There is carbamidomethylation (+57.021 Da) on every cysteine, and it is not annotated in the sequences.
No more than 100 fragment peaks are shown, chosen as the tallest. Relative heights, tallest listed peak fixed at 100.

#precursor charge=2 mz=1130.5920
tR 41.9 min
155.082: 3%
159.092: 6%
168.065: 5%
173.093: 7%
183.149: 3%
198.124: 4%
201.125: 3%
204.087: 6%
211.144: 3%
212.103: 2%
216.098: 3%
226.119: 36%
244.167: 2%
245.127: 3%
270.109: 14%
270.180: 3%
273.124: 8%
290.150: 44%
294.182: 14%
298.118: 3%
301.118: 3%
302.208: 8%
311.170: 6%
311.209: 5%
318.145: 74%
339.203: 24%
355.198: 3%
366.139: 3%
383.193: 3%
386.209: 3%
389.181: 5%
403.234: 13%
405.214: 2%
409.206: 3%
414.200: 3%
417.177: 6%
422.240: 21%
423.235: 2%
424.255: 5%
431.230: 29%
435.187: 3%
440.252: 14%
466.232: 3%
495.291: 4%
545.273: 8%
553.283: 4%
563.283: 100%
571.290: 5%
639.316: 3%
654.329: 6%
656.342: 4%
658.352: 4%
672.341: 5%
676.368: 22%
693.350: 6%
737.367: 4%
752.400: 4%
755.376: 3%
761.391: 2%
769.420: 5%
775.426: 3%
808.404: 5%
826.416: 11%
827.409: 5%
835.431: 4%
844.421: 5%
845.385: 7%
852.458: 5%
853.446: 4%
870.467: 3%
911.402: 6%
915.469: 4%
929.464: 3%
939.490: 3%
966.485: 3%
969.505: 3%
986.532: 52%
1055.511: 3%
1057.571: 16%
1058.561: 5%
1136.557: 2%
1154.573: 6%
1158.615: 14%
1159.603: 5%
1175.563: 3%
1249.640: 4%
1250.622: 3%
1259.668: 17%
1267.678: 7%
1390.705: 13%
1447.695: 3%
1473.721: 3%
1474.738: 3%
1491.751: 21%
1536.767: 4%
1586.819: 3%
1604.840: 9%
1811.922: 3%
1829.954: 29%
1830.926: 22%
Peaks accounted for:
294.182 → y2
409.206 → y3
466.232 → y4
563.283 → y5
676.368 → y6
775.426 → y7
986.532 → y9
1057.571 → y10
1158.615 → y11
1259.668 → y12
1390.705 → y13
1491.751 → y14
1604.840 → y15
1829.954 → y17
915.469 → y17++
155.082 → b1
318.145 → b2
431.230 → b3
656.342 → b5
769.420 → b6
870.467 → b7
545.273 → y5-H2O
658.352 → y6-H2O
969.505 → y9-NH3
1474.738 → y14-NH3
737.367 → y14-H2O++
1586.819 → y15-H2O
1811.922 → y17-H2O
301.118 → b2-NH3
414.200 → b3-NH3
639.316 → b5-NH3
752.400 → b6-NH3
852.458 → b7-H2O
853.446 → b7-NH3
290.150 → a2
403.234 → a3
173.093 → internal TA
183.149 → internal LP-CO
198.124 → internal PQ-CO
211.144 → internal LP
212.103 → internal PN
226.119 → internal PQ
270.109 → internal PGD
311.170 → internal PNV
339.203 → internal LPQ
383.193 → internal LPGD
417.177 → internal PGDF
424.255 → internal PNVL
440.252 → internal PQLT
571.290 → internal PQLTM
672.341 → internal PQLTMT
Peptide call: [+26.0157]-QYLPQLTMTTAPNVLPGDFK, highly likely
Modified residues: an acetaldehyde adduct on the N-terminus | Calculated monoisotopic mass: 2259.1609 Da | Intensity explained: 74% | Backbone bonds with an ion: 16 of 19 | Observed mass: 2259.169 Da | Order taken from the database: P4-Q5, P12-N13, F19-K20

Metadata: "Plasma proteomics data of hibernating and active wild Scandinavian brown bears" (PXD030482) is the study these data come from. The sample material stems from Ursus arctos arctos. Recorded for this sample: material: blood plasma (EDTA); extract: 50K MWCO filter permeate. Peptides were generated by digestion with trypsin. How were the spectra acquired? On Q Exactive HF, using HCD.